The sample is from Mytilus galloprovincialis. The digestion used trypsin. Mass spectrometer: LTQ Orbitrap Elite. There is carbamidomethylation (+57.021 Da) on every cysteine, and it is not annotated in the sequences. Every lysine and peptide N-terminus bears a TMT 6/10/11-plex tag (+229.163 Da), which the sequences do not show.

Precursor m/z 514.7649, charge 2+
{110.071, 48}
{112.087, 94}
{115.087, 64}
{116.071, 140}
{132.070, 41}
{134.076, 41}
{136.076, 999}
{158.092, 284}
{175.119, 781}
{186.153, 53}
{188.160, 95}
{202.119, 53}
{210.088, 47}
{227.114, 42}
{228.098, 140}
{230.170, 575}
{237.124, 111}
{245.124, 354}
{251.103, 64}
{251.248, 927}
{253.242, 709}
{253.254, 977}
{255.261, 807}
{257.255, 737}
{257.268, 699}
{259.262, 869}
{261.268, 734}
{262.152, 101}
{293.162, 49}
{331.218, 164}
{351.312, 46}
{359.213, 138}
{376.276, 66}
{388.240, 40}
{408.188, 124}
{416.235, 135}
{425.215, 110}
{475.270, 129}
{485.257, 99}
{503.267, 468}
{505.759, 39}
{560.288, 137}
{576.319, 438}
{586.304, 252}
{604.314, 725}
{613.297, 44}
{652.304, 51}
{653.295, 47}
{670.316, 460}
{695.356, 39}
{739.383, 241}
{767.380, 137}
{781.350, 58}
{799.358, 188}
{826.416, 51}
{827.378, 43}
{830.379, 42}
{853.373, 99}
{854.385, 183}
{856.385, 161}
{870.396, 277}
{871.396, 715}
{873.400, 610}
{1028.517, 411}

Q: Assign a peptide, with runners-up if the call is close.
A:
* EGSTYSR (high)

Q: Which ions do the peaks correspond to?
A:
112.087	immonium R-NH3
136.076	immonium Y
158.092	y1-NH3
175.119	y1
230.170	intact tag
245.124	y2-NH3
262.152	y2
331.218	a1
359.213	b1
388.240	a2
408.188	y3-NH3
416.235	b2
425.215	y3
475.270	a3
485.257	b3-H2O
503.267	b3
505.759	precursor-H2O++
576.319	a4
586.304	b4-H2O
604.314	b4
613.297	y5
652.304	y6-H2O
653.295	y6-NH3
670.316	y6
739.383	a5
767.380	b5
1028.517	precursor